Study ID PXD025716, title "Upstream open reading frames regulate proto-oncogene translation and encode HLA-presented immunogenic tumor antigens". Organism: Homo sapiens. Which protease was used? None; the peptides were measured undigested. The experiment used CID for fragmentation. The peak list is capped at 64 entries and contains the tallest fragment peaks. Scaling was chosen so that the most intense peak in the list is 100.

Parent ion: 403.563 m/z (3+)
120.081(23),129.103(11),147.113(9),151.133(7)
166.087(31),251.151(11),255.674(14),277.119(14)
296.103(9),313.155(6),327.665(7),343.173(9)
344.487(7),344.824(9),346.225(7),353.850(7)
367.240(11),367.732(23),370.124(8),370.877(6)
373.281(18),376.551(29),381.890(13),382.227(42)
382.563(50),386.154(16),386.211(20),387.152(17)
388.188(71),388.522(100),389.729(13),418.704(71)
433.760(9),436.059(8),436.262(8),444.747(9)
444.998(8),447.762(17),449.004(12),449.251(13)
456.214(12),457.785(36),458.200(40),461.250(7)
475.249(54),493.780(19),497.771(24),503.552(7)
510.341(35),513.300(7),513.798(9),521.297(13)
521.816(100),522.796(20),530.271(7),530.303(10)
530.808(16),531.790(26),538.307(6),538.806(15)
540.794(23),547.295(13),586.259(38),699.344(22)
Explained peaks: 147.113 (y1), 373.281 (y3), 510.341 (y4), 255.674 (y4 2+), 433.760 (y7 2+), 343.173 (b3), 458.200 (b4), 586.259 (b5), 699.344 (b6), 418.704 (b7 2+), 475.249 (b8 2+), 531.790 (b9 2+), 129.103 (y1-H2O), 367.732 (y6-NH3 2+)
Suggested sequence: ARDDQIHILK
Estimated confidence: high, 99%
Elemental formula: C52H89N17O16
Explained intensity: 28%
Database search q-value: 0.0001
Measured neutral mass: 1207.667 Da